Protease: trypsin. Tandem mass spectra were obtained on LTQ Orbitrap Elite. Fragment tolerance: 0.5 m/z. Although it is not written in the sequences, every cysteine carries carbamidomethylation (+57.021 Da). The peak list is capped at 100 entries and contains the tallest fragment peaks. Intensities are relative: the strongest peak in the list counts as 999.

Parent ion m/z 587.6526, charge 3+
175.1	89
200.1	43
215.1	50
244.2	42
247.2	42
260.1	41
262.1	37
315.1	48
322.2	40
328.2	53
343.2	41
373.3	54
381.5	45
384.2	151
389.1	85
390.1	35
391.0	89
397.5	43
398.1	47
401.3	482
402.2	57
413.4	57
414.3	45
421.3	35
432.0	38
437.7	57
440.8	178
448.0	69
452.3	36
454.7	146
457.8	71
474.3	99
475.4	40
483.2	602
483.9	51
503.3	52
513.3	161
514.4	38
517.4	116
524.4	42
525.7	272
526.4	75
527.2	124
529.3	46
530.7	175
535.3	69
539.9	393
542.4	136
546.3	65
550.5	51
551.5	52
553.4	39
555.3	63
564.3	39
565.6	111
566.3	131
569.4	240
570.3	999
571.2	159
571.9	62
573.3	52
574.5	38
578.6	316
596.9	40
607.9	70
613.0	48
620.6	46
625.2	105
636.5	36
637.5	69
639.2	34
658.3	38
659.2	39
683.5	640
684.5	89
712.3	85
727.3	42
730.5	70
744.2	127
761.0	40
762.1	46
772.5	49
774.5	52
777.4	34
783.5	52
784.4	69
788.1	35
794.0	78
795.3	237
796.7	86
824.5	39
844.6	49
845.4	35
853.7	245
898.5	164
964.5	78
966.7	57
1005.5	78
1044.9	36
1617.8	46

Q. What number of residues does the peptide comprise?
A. Residues: 15.

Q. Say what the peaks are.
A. y1 +R (175.1), y4 +PQL (513.3), y5 +G (570.3), y6 +L (683.5), y8 +GI (853.7), y9 +L (966.7), y9++ (483.9), b2 +EN (244.2), b4 +RE (529.3), b5 +E (658.3), b6 +H (795.3), b8++ +LG (483.2), b9++ +I (539.9), b11++ +LG (625.2), b14++ +PQL (794.0), b8-H2O++ (474.3), b9-H2O++ (530.7), b7++ or y12+++ (454.7), y4 isotope (514.4), y5 isotope (571.2), y6 isotope (684.5)

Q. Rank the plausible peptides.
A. ENREEHLGILGPQLR
Confidence: firm
Other possibilities: n/a

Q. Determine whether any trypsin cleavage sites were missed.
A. missed=1; after R3.

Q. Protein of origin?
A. Ceruloplasmin (CP, A0A8C0S5L9), residues 799 to 813; it is shared, with other genes numbering 1.